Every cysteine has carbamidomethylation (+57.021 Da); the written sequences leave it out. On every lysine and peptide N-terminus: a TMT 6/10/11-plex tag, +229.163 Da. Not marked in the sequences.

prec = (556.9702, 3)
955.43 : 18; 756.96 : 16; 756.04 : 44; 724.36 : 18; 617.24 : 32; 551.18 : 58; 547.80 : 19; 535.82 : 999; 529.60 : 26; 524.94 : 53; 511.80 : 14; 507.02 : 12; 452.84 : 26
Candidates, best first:
- SKTEISEM[+15.9949]NR (0.60)
- other (0.40)
Observed mass: 1667.889 Da
Interpreted peaks:
| m/z | ion |
|---|---|
| 452.84 | b4++ |
| 551.18 | precursor-H2O+++ |
| 617.24 | b7++ |

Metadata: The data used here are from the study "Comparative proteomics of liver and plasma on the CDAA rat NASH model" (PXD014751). Sample organism: Rattus norvegicus. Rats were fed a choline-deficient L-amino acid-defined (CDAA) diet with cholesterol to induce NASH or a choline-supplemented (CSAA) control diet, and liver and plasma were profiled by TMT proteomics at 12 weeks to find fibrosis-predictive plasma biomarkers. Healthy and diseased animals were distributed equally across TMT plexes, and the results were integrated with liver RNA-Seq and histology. Liver homogenised, or plasma depleted of six abundant proteins; SDS denaturation, TCEP/iodoacetamide, acetone precipitation, trypsin/LysC digest, TMT labelling, high-pH reversed-phase fractionation into 8 fractions; nanoLC C18 75 cm, Orbitrap Fusion Lumos SPS-MS3. The sample: strain: Han Wistar (RjHan:WI); time: 12 weeks on diet; diet: CDAA and CSAA animals mixed in one TMT plex. Protease: trypsin. For these measurements the instrument was Orbitrap Fusion Lumos and fragmentation was done by CID. Fragment masses are of low resolution, good to about 0.5 m/z.